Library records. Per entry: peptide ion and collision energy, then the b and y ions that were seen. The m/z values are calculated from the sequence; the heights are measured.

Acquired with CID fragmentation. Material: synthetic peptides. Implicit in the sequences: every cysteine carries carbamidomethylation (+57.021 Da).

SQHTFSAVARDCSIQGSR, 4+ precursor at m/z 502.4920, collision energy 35
175.119 1 y1
177.082 1 b3++
216.098 1 b2
224.119 5 y4++
262.151 2 y2
280.661 3 y5++
301.140 3 b5++
319.172 25 y3
324.177 1 y6++
344.656 2 b6++
353.157 1 b3
380.175 3 b7++
383.853 1 y10+++
400.863 1 b11+++
404.193 1 y7++
416.875 9 y11+++
429.709 14 b8++
440.554 3 y12+++
447.231 100 y4
454.204 5 b4
454.207 5 b12+++
461.706 2 y8++
465.227 5 b9++
469.565 6 y13+++
483.218 12 b13+++
518.588 1 y14+++
520.912 10 b14+++
539.757 2 y9++
543.278 2 b10++
552.270 1 y15+++
560.315 4 y5
563.599 8 b15+++
575.275 21 y10++
582.606 1 b16+++
597.957 2 y16+++
601.273 4 b5
611.616 1 b17+++
624.809 16 y11++
640.643 1 y17+++
647.347 2 y6
660.328 11 y12++
680.807 6 b12++
688.305 2 b6
703.844 6 y13++
724.323 73 b13++
759.342 5 b7
777.378 1 y14++
780.865 16 b14++
807.378 1 y7
844.894 1 b15++
858.410 1 b8
873.405 1 b16++
922.405 1 y8
960.461 1 y17++
1085.549 1 b10
1149.543 1 y10

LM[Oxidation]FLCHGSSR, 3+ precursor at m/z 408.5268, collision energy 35
175.095 2 y3++
175.119 2 y1
261.127 13 b2
262.151 3 y2
272.135 5 y5++
349.183 3 y3
352.151 9 y6++
406.204 1 y4
408.693 1 y7++
438.199 1 b7++
482.227 100 y8++
521.279 2 b4
525.231 1 b9++
543.263 5 y5
555.745 24 y9++
681.310 1 b5
703.294 3 y6
816.378 1 y7

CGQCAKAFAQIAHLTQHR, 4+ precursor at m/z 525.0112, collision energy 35
156.593 1 y2++
175.119 7 y1
181.100 2 y4+++
218.059 8 b2
218.794 8 y5+++
264.481 1 y6+++
271.146 2 y4++
288.160 2 y7+++
312.178 8 y2
325.854 3 y8+++
327.688 5 y5++
346.118 12 b3
353.144 3 b6++
368.540 4 y9+++
388.663 10 b7++
392.220 14 y10+++
396.217 27 y6++
431.736 24 y7++
440.236 23 y3
441.242 18 y11+++
462.197 15 b8++
481.892 48 b13+++
488.278 39 y8++
497.715 8 b9++
506.149 58 b4
531.299 7 y14+++
541.284 47 y4
552.307 36 y9++
553.269 12 b15+++
561.745 22 b10++
577.186 15 b5
584.642 71 y15+++
587.826 100 y10++
595.956 7 b16+++
618.287 10 b11++
627.328 54 y16+++
646.336 65 y17+++
653.805 9 b12++
654.368 38 y5
661.360 63 y11++
696.878 75 y12++
705.281 10 b6
722.335 22 b13++
760.926 7 y13++
776.318 5 b7
791.427 16 y6
796.444 2 y14++
829.401 1 b15++
862.464 7 y7
893.430 12 b16++
923.386 2 b8
975.548 1 y8
994.423 1 b9
1122.482 1 b10
1235.566 1 b11
1306.603 1 b12

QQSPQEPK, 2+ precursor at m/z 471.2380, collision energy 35
147.113 7 y1
244.166 50 y2
251.137 1 y4++
257.124 12 b2
299.663 27 y5++
343.179 30 y6++
344.156 6 b3
373.208 25 y3
407.209 4 y7++
441.209 18 b4
501.267 5 y4
598.320 100 y5
685.352 49 y6
698.310 6 b6

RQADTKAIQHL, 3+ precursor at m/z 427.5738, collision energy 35
132.102 1 y1
143.087 1 b2++
178.606 1 b3++
199.113 1 y3++
236.119 1 b4++
255.655 1 y4++
269.161 5 y2
285.167 1 b2
286.643 1 b5++
291.174 1 y5++
355.221 3 y6++
356.204 1 b3
397.219 6 y3
405.745 100 y7++
442.751 1 b8++
463.259 1 y8++
471.231 65 b4
498.777 3 y9++
506.780 4 b9++
510.303 6 y4
562.807 1 y10++
572.279 5 b5
575.310 13 b10++
581.341 21 y5
700.374 2 b6
709.436 1 y6
771.411 1 b7
810.483 1 y7
884.495 1 b8
925.510 1 y8
996.547 1 y9
1012.553 1 b9

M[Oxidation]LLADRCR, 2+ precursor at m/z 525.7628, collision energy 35
175.119 10 y1
261.127 19 b2
303.642 2 y4++
335.150 15 y2
339.161 6 y5++
358.692 2 b6++
374.211 26 b3
395.703 5 y6++
438.707 3 b7++
445.248 4 b4
452.245 7 y7++
491.251 100 y3
560.275 43 b5
606.278 3 y4
677.315 5 y5
716.376 4 b6
790.399 3 y6
876.407 11 b7
903.483 3 y7